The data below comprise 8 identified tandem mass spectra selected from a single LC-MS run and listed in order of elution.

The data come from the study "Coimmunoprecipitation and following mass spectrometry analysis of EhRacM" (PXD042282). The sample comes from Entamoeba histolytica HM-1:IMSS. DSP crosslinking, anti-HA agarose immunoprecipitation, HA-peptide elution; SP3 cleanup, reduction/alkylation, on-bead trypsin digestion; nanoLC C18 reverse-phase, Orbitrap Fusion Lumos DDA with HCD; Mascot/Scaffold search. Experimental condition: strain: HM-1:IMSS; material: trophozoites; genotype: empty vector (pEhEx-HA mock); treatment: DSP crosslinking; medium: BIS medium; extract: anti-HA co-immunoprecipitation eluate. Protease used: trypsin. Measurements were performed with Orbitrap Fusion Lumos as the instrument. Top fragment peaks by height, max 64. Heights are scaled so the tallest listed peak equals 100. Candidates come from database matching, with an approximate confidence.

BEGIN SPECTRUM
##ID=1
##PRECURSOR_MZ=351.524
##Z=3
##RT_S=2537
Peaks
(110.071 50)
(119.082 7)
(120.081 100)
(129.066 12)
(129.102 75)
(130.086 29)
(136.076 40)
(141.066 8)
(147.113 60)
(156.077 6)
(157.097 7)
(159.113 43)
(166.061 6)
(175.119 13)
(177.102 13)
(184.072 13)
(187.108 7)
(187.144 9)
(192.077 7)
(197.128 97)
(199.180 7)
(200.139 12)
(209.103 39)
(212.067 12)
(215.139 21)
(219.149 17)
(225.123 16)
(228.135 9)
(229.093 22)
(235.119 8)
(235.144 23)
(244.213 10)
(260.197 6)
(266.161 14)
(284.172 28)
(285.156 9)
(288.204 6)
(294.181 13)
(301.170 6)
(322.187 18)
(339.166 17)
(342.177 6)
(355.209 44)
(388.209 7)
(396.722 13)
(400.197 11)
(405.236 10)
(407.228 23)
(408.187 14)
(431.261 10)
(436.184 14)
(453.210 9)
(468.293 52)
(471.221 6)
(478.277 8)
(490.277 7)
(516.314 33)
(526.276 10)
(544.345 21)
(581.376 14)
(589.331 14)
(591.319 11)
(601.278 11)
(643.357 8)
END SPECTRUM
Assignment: FVYVHPYK, 0.90
Modifications: none
Elemental formula: C54H73N11O11
Matched intensity: 35%
Species: Entamoeba histolytica
Labelled peaks:
- 110.071: imm. H
- 120.081: imm. F
- 129.102: y_1-H2O
- 130.086: y_1-NH3
- 136.076: imm. Y
- 147.113: y_1
- 219.149: a_2
- 322.187: y_5²⁺
- 400.197: int YVH
- 407.228: y_3
- 526.276: y_4-H2O
- 643.357: y_5
Another precursor seems to contribute: ELNNLLAHK, 3+, precursor 351.20. Ions: y_2 284.172, y_3 355.209, y_4 468.293, b_4 471.221, y_5 581.376

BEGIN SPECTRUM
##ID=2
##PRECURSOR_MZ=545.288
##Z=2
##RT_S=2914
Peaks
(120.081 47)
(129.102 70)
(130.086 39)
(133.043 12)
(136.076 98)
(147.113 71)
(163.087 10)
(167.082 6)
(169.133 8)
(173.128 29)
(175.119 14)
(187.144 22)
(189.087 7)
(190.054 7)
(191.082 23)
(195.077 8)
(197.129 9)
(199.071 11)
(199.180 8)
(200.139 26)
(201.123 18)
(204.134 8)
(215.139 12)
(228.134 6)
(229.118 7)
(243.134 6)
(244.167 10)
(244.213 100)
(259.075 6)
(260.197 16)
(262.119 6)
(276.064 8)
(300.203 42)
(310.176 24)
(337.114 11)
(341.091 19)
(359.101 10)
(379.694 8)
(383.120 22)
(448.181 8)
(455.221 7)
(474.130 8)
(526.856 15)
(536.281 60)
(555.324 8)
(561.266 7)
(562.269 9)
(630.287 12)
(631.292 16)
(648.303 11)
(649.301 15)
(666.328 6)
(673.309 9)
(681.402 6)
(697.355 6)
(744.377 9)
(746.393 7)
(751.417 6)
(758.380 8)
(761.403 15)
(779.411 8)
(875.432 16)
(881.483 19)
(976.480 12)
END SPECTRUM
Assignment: LTEEEIDLK, 0.99
Modifications: none
Elemental formula: C47H80N10O19
Matched intensity: 29%
Species: Entamoeba histolytica
Labelled peaks:
- 129.102: y_1-H2O
- 130.086: y_1-NH3
- 147.113: y_1
- 187.144: a_2
- 197.129: b_2-H2O
- 215.139: b_2
- 260.197: y_2
- 536.281: p-H2O²⁺
- 746.393: y_6
- 875.432: y_7
- 976.480: y_8

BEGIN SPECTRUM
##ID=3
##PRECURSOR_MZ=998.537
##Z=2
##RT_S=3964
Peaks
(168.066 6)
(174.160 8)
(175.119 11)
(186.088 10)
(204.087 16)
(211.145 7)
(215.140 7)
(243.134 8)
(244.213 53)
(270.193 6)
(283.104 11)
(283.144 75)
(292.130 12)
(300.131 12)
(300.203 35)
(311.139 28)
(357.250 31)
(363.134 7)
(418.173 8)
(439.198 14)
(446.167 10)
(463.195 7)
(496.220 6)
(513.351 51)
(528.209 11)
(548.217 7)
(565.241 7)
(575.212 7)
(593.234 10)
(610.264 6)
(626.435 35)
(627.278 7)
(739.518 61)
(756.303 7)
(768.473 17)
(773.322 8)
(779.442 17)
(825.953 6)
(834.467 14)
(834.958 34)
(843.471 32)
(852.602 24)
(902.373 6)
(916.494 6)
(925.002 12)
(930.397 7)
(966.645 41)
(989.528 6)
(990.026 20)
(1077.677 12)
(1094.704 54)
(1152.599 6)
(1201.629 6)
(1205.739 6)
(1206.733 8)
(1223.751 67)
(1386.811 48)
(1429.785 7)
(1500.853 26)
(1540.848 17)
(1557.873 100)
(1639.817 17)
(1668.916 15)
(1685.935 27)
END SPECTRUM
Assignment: FYQGNYEQNILLRPLK, 0.99
Modifications: none
Elemental formula: C93H142N24O25
Matched intensity: 78%
Labelled peaks:
- 186.088: int QG
- 211.145: int PL
- 270.193: int LR
- 283.144: a_2
- 292.130: int YQ
- 300.131: int QGN
- 311.139: b_2
- 357.250: y_3
- 439.198: b_3
- 463.195: int YQGN
- 496.220: b_4
- 513.351: y_4
- 593.234: b_5-NH3
- 610.264: b_5
- 626.435: y_5
- 739.518: y_6
- 756.303: b_6-NH3
- 773.322: b_6
- 779.442: y_13²⁺
- 834.467: y_14-H2O²⁺
- 834.958: y_14-NH3²⁺
- 843.471: y_14²⁺
- 852.602: y_7
- 902.373: b_7
- 925.002: y_15²⁺
- 966.645: y_8
- 989.528: p-H2O²⁺
- 990.026: p-NH3²⁺
- 1077.677: y_9-NH3
- 1094.704: y_9
- 1205.739: y_10-H2O
- 1206.733: y_10-H2O iso1
- 1223.751: y_10
- 1386.811: y_11
- 1500.853: y_12
- 1540.848: y_13-NH3
- 1557.873: y_13
- 1639.817: b_13
- 1668.916: y_14-NH3
- 1685.935: y_14

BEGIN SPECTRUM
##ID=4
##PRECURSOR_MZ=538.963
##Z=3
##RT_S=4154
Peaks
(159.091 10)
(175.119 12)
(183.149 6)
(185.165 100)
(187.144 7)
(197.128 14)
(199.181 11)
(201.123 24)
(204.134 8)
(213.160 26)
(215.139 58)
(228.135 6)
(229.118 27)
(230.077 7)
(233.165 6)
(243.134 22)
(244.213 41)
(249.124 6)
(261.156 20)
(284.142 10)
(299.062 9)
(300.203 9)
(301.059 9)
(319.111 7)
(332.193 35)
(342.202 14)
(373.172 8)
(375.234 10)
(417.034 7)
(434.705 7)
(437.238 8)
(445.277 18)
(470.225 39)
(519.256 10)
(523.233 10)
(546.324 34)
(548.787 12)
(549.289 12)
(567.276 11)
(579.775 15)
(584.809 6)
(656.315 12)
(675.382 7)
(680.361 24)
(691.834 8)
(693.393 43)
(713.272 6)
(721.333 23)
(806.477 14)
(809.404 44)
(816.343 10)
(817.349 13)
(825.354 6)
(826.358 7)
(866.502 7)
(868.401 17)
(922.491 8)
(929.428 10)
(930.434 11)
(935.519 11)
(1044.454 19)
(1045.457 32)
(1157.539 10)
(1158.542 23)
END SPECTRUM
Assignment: KDEPPIEIFTIAGGK, 0.99
Modifications: none
Elemental formula: C74H119N17O23
Matched intensity: 32%
Species: Entamoeba histolytica
Labelled peaks:
- 204.134: y_2
- 261.156: y_3
- 284.142: b_5²⁺
- 332.193: y_4
- 373.172: b_3
- 437.238: int EPPI
- 445.277: y_5
- 470.225: b_4
- 546.324: y_6
- 567.276: b_5
- 675.382: y_7-H2O
- 680.361: b_6
- 693.393: y_7
- 806.477: y_8
- 809.404: b_7
- 922.491: b_8
- 935.519: y_9
Another precursor seems to contribute: LVEIIDLC[Carbamidomethyl]HGEWK, 3+, precursor 537.95. Ions: b_2 213.160, b_3 342.202, y_4 519.256, y_5 656.315, y_6 816.343, y_7 929.428, y_8 1044.454, y_9 1157.539

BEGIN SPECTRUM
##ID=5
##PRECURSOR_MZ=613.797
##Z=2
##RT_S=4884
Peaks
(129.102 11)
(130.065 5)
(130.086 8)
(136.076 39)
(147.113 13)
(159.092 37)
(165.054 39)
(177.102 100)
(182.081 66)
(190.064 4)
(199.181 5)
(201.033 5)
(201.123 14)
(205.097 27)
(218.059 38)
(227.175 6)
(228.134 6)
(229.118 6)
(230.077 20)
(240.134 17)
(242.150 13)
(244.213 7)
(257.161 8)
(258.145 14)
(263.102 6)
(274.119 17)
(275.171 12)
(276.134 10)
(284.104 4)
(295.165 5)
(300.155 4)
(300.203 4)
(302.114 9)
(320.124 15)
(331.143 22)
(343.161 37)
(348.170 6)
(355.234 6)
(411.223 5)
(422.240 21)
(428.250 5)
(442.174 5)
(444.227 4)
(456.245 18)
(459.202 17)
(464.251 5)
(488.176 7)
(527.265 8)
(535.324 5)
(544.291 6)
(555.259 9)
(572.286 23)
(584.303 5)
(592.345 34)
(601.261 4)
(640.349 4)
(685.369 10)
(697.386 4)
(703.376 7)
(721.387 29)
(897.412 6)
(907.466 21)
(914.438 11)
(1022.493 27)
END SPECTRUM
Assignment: GFDWEGLFQK, 0.99
Modifications: none
Elemental formula: C59H79N13O16
Matched intensity: 42%
Species: Entamoeba histolytica
Labelled peaks:
- 129.102: y_1-H2O
- 130.086: y_1-NH3
- 147.113: y_1
- 159.092: imm. W
- 177.102: a_2
- 205.097: b_2
- 257.161: y_2-H2O
- 258.145: y_2-NH3
- 275.171: y_2
- 300.155: int EGL
- 302.114: b_3-H2O
- 320.124: b_3
- 422.240: y_3
- 488.176: int DWEG
- 535.324: y_4
- 592.345: y_5
- 703.376: y_6-H2O
- 721.387: y_6
- 907.466: y_7
- 1022.493: y_8

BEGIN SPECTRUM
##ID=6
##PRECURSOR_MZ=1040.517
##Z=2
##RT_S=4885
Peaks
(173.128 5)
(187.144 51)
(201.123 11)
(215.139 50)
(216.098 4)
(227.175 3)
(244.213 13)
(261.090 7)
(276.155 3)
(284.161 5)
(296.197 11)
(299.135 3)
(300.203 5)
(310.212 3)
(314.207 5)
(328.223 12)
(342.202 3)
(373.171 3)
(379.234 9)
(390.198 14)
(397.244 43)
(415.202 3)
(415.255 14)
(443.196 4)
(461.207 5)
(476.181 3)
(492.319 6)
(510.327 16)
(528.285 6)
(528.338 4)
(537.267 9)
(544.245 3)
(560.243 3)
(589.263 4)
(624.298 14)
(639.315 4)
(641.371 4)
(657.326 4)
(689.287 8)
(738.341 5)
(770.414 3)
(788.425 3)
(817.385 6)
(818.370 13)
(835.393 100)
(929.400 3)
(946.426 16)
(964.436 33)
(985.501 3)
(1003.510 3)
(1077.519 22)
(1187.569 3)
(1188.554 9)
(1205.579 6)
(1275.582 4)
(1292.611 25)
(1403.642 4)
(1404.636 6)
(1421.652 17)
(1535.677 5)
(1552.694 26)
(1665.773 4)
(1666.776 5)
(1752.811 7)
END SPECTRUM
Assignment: TILSIMESQIEPNSFNEK, 0.99
Modifications: none
Elemental formula: C90H146N22O32S
Matched intensity: 90%
Species: Entamoeba histolytica
Labelled peaks:
- 173.128: int LS-CO
- 187.144: a_2
- 201.123: int LS
- 215.139: b_2
- 216.098: int SQ
- 227.175: int IL
- 261.090: int ME
- 276.155: y_2
- 296.197: int ILS-H2O
- 299.135: int PNS
- 310.212: b_3-H2O
- 314.207: int ILS
- 328.223: b_3
- 373.171: y_3-NH3
- 390.198: y_3
- 397.244: b_4-H2O
- 415.255: b_4
- 461.207: int SIME
- 476.181: int MESQ
- 510.327: b_5-H2O
- 528.338: b_5
- 537.267: y_4
- 560.243: int PNSFN
- 624.298: y_5
- 641.371: b_6-H2O
- 689.287: int PNSFNE
- 738.341: y_6
- 770.414: b_7-H2O
- 788.425: b_7
- 817.385: y_7-H2O
- 818.370: y_7-NH3
- 835.393: y_7
- 946.426: y_8-H2O
- 964.436: y_8
- 985.501: b_9-H2O
- 1003.510: b_9
- 1077.519: y_9
- 1187.569: y_10-H2O
- 1188.554: y_10-NH3
- 1205.579: y_10
- 1275.582: y_11-NH3
- 1292.611: y_11
- 1403.642: y_12-H2O
- 1404.636: y_12-NH3
- 1421.652: y_12
- 1535.677: y_13-NH3
- 1552.694: y_13
- 1665.773: y_14
- 1666.776: y_14 iso1
- 1752.811: y_15

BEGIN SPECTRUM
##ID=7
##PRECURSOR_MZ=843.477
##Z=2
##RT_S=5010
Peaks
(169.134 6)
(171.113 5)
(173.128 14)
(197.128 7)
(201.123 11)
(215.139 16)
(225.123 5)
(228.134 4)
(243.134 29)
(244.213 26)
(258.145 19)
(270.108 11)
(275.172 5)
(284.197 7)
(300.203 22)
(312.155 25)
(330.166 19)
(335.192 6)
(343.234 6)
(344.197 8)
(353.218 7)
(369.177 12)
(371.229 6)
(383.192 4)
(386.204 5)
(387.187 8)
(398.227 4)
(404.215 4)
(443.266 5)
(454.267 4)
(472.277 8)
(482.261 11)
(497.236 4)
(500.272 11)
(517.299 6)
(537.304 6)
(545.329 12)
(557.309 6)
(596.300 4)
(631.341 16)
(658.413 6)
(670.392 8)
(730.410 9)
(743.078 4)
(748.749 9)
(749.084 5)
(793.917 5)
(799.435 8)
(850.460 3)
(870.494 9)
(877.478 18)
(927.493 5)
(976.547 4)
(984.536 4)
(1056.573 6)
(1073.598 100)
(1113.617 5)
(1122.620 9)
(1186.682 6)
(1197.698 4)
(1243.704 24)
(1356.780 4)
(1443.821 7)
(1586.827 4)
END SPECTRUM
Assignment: IESIGLPVFVNLEQK, 0.99
Modifications: none
Elemental formula: C78H128N18O23
Matched intensity: 70%
Species: Entamoeba histolytica
Labelled peaks:
- 169.134: int PV-CO
- 171.113: int IG
- 173.128: int SI-CO
- 197.128: int PV
- 201.123: int SI
- 215.139: a_2
- 225.123: b_2-H2O
- 228.134: int NL
- 243.134: b_2
- 258.145: y_2-NH3
- 275.172: y_2
- 284.197: int IGL
- 312.155: b_3-H2O
- 330.166: b_3
- 344.197: int PVF
- 371.229: int SIGL
- 386.204: y_3-H2O
- 387.187: y_3-NH3
- 404.215: y_3
- 443.266: int PVFV
- 472.277: a_5
- 482.261: b_5-H2O
- 500.272: b_5
- 517.299: y_4
- 537.304: y_9²⁺
- 557.309: int PVFVN
- 631.341: y_5
- 670.392: int PVFVNL
- 730.410: y_6
- 877.478: y_7
- 976.547: y_8
- 1056.573: y_9-NH3
- 1073.598: y_9
- 1186.682: y_10
- 1243.704: y_11
- 1356.780: y_12
- 1443.821: y_13

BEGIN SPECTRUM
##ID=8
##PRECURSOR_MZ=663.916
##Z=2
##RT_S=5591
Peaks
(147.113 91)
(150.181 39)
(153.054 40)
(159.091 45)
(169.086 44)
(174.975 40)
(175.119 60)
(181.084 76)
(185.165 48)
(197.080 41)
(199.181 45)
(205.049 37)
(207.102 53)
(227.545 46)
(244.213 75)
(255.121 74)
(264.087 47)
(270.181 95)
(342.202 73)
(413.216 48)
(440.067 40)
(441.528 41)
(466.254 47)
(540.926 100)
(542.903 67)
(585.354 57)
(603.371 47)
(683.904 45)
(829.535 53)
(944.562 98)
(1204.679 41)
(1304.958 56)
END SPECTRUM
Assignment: GVILDIITELLK, 0.90
Modifications: none
Elemental formula: C62H111N13O18
Matched intensity: 28%
Species: Entamoeba histolytica
Labelled peaks:
- 147.113: y_1
- 270.181: b_3
- 342.202: int ILD
- 585.354: y_5-H2O
- 603.371: y_5
- 829.535: y_7
- 944.562: y_8